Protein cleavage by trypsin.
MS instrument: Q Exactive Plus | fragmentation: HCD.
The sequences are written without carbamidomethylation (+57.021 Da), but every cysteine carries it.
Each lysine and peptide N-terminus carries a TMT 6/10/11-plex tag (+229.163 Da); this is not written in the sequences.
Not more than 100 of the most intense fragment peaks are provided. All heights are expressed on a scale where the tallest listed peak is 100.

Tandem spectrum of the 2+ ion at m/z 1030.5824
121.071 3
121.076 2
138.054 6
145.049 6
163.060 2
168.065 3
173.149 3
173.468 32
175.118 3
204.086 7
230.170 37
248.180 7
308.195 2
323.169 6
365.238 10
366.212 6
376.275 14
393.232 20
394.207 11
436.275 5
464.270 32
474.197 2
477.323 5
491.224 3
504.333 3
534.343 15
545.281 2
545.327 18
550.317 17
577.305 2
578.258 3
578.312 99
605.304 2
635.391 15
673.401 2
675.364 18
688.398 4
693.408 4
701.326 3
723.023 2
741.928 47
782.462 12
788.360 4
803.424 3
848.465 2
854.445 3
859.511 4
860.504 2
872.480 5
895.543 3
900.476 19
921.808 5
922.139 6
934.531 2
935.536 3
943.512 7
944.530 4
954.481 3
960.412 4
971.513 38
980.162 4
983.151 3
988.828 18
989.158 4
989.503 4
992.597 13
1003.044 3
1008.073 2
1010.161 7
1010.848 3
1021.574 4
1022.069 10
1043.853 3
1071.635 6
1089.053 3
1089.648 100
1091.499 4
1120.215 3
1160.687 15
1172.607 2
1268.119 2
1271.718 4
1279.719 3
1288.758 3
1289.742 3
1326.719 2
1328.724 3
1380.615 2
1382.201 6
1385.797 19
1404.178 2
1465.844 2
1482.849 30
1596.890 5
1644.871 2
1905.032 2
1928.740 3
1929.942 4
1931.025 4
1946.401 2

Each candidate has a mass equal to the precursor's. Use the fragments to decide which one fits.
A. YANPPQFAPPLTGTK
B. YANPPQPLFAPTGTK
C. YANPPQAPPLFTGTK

Best fit: C

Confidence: secure, 99%
Peak labels:
ion	m/z
tag ion	230.170
internal PPL	308.195
internal PPQ	323.169
a1	365.238
y1	376.275
b1	393.232
internal PPQA	394.207
a2	436.275
b2	464.270
y2	477.323
y3	534.343
y8^2	545.327
a3	550.317
b3	578.312
y4	635.391
b4	675.364
y11^2	693.408
y12^2	741.928
y5	782.462
a6	872.480
y6	895.543
b6	900.476
a7	943.512
b7-NH3	954.481
b7	971.513
y7	992.597
precursor-H2O^2	1021.574
precursor-NH3^2	1022.069
y8-H2O	1071.635
y8	1089.648
y9	1160.687
y10-NH3	1271.718
y11	1385.797
y12	1482.849
y13	1596.890